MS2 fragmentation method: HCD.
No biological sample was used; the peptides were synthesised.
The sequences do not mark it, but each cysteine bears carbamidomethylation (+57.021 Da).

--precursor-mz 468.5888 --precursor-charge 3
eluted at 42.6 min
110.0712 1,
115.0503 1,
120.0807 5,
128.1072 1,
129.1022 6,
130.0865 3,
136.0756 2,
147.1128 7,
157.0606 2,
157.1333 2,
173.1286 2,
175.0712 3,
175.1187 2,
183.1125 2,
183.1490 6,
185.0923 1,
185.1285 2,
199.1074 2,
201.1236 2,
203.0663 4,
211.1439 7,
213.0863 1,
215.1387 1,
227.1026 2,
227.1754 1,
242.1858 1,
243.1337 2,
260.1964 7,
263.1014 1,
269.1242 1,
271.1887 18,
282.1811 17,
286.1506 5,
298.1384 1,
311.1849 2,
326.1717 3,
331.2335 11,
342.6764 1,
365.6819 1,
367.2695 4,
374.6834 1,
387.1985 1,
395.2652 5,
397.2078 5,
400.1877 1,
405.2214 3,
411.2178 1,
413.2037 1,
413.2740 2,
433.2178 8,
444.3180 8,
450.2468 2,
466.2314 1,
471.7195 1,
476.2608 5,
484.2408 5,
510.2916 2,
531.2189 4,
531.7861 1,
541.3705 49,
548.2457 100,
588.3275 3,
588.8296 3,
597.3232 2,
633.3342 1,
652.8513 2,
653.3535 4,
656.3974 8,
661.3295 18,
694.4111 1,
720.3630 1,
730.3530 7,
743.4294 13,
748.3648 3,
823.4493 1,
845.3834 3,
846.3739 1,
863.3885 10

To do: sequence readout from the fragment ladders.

The precursor ion (m/z 468.5888, charge 3+) has a neutral mass of 1402.745 Da.

Stepping through the y ions from the C-terminus, beginning from water plus a proton (19.018):
y1 147.1128: +128.0950 = K
y2 260.1964: +113.0836 = L/I
y3 331.2335: +71.0371 = A
y4 444.3180: +113.0845 = L/I
y5 541.3705: +97.0525 = P
y6 656.3974: +115.0269 = D
y7 743.4294: +87.0320 = S
From: last y ion; to: whole peptide (MH+); difference: 660.32 = a gap (residues unknown)

The b-ion series, read from the N-terminus, with a start of 1.007 (one proton):
b2 286.1506: +285.1433 = maybe E + R, or V + W; order not shown
b3 433.2178: +147.0672 = F
b4 548.2457: +115.0279 = D
b5 661.3295: +113.0838 = L/I
b6 748.3648: +87.0353 = S
b7 863.3885: +115.0237 = D

From these steps alone: <gap 285.1433>FDLSDPLALK. Mass does not tell L from I, so L stands for either.

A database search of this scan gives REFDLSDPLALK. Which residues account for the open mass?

285.1433 = RE (calculated 285.144)
Peptide mass: 1402.746 Da (calculated).

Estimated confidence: 99%
Interpreted peaks: y1 147.1128, y2 260.1964, y3 331.2335, y4 444.3180, y5 541.3705, y5^2 271.1887, y6 656.3974, y7 743.4294, b2 286.1506, b3 433.2178, b4 548.2457, b5 661.3295, b6 748.3648, b6^2 374.6834, b7 863.3885, y1-H2O 129.1022, y1-NH3 130.0865, y2-H2O 242.1858, b2-NH3 269.1242, b4-NH3 531.2189, b6-H2O 730.3530, b6-H2O^2 365.6819, b7-H2O 845.3834, b8-H2O^2 471.7195, a3 405.2214, a5 633.3342, a6 720.3630, internal LA-CO 157.1333, internal LS-CO 173.1286, internal SD-CO 175.0712, internal LS-H2O 183.1125, internal PL-CO 183.1490, internal DP-CO 185.0923, internal LA 185.1285, internal LS 201.1236, internal SD 203.0663, internal PL 211.1439, internal DP 213.0863, internal FD 263.1014, internal PLA 282.1811, internal DPL 326.1717, internal PLAL 395.2652, internal DPLA 397.2078, internal LSDP 413.2037, immonium F 120.0807